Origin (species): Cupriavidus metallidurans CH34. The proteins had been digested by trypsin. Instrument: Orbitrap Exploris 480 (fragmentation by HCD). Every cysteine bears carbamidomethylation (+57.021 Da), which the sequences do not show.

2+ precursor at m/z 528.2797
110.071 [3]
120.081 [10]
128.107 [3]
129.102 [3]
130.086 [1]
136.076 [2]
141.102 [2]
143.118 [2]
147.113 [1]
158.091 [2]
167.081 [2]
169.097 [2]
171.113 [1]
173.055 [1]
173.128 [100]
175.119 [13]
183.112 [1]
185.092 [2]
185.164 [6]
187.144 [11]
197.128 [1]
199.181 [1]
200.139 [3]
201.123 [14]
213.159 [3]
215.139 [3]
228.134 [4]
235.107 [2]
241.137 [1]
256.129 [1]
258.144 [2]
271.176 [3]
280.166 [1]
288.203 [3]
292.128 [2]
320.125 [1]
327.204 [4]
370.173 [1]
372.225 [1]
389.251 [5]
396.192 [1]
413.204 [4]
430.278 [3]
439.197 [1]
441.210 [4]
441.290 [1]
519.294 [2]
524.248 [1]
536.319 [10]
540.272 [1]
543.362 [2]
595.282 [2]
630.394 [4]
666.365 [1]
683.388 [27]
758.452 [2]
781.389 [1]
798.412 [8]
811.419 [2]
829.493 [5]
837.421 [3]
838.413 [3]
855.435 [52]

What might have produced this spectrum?
SLGN[Deamidated]FFTIR
Conf.: 99%

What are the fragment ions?
immonium F at 120.08, LG-CO internal at 143.12, y1-NH3 at 158.09, LG internal at 171.11, GN[Deamidated] internal at 173.06, a2 at 173.13, y1 at 175.12, b2-H2O at 183.11, TI-CO internal at 187.14, TI-H2O internal at 197.13, b2 at 201.12, TI internal at 215.14, b3 at 258.14, y2-NH3 at 271.18, y2 at 288.20, GN[Deamidated]F internal at 320.13, y3-NH3 at 372.23, y3 at 389.25, FFT internal at 396.19, y4-NH3 at 519.29, y4 at 536.32, y5-NH3 at 666.37, y5 at 683.39, y6-NH3 at 781.39, y6 at 798.41, y7-H2O at 837.42, y7-NH3 at 838.41, y7 at 855.44

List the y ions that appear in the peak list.
y1, y2, y3, y4, y5, y6 and y7.

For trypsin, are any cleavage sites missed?
No missed sites.